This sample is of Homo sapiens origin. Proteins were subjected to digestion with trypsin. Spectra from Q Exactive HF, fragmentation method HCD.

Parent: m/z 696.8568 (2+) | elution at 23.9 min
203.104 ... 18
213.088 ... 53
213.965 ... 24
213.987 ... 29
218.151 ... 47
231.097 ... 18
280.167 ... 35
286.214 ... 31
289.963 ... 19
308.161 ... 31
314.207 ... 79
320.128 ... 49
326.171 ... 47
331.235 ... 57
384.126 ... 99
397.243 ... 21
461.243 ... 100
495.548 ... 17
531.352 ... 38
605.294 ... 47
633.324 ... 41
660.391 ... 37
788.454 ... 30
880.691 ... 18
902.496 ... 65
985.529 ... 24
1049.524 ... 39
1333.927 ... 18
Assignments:
203.104  a2
213.088  b2-H2O
218.151  y2
231.097  b2
314.207  y3-NH3
326.171  b3-H2O
331.235  y3
531.352  y4
660.391  y5
788.454  y6
902.496  y7
985.529  y8-CH4SO
1049.524  y8
Best candidate: ETIM(+15.99)NQEK(+72.02)LAK, moderate